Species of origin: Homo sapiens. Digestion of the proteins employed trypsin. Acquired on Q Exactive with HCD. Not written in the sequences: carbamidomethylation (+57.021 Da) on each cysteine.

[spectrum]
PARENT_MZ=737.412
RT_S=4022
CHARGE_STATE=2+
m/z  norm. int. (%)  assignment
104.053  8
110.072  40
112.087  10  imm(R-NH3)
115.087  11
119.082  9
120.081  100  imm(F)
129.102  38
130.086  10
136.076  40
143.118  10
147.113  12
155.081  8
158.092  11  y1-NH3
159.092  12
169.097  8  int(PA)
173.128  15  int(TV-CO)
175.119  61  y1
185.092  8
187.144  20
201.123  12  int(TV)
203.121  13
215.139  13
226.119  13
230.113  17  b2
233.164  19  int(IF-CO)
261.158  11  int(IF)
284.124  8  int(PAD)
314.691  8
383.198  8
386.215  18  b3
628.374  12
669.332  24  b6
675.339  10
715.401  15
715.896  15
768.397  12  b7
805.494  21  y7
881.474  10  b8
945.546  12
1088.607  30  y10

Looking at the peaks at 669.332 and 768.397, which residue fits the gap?
Measured gap 99.065 versus residue mass 99.068: a match to valine (V).

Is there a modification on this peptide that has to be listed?
The answer is no.

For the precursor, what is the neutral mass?
M = (m/z − 1.00728) × 2 = 1472.809 Da.

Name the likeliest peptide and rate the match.
TQRPADVIFATVR - 0.99